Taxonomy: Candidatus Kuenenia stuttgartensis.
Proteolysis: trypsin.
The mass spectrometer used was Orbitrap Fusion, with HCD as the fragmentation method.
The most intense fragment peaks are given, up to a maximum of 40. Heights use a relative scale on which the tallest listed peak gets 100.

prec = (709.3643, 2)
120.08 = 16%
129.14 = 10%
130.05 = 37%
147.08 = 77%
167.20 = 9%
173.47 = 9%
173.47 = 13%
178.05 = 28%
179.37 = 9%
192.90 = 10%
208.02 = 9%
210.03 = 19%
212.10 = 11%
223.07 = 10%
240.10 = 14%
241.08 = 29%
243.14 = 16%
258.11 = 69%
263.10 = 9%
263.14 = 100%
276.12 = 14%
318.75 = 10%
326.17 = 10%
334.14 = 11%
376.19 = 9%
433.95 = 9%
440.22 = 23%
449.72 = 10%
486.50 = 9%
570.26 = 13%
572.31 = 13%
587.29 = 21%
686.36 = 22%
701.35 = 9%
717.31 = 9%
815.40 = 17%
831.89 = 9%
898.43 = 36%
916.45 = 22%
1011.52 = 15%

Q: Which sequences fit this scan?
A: NPDLFVETLLEQ, probability 0.99

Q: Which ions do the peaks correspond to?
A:
ion	m/z
immonium F	120.08
y1-17	130.05
y1	147.08
b2	212.10
int(LE)	243.14
y2-18	258.11
y2	276.12
int(PDL)	326.17
int(DLF)	376.19
b4	440.22
b5-17	570.26
int(PDLFV)	572.31
b5	587.29
b6	686.36
int(PDLFVE)	701.35
b7	815.40
b8-18	898.43
b8	916.45
b9-18	1011.52

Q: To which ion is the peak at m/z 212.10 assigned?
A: You are looking at b2 at m/z 212.10, which corresponds to the first 2 residues (NP), charge 1+.

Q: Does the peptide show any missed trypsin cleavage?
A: Count: 0.